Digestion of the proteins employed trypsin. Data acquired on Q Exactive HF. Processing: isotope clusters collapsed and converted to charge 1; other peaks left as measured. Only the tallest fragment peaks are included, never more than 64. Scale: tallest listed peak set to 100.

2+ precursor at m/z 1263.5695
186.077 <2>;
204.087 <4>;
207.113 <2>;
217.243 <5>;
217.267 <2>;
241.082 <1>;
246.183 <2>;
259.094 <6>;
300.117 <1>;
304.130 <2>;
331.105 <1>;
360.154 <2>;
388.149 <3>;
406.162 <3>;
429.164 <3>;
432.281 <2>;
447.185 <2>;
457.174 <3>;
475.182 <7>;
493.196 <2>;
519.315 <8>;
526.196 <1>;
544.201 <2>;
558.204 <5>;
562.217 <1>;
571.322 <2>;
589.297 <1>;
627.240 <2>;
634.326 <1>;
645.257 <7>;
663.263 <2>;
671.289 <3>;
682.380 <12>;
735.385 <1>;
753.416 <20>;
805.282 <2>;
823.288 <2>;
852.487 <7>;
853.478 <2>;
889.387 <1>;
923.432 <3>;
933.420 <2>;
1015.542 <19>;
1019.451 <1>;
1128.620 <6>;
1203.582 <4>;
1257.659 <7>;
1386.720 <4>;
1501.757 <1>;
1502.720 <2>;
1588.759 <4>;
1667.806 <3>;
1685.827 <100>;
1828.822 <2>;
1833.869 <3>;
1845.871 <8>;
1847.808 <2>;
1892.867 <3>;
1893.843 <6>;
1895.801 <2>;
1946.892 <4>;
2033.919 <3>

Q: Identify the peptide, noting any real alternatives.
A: EEFSSTC[Carbamidomethyl]PSDEEIYVAYSSVVK (prob. 99%)

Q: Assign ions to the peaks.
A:
| m/z | ion |
|---|---|
| 241.08 | b2-H2O |
| 246.18 | y2 |
| 259.09 | b2 |
| 388.15 | b3-H2O |
| 406.16 | b3 |
| 429.16 | internal PSDE |
| 432.28 | y4 |
| 475.18 | b4-H2O |
| 493.20 | b4 |
| 519.32 | y5 |
| 558.20 | internal PSDEE |
| 562.22 | b5-H2O |
| 663.26 | b6-H2O |
| 671.29 | internal PSDEEI |
| 682.38 | y6 |
| 753.42 | y7 |
| 823.29 | b7-H2O |
| 852.49 | y8 |
| 923.43 | y16 2+ |
| 1015.54 | y9 |
| 1128.62 | y10 |
| 1257.66 | y11 |
| 1386.72 | y12 |
| 1501.76 | y13 |
| 1588.76 | y14 |
| 1667.81 | y15-H2O |
| 1685.83 | y15 |
| 1828.82 | y16-NH3 |
| 1845.87 | y16 |
| 1946.89 | y17 |
| 2033.92 | y18 |

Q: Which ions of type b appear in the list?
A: b2, b3 and b4.

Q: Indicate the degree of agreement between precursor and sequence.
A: Calculation gives m/z 1263.5651, hence an error of +3.5 ppm.

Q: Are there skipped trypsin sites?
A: It has none.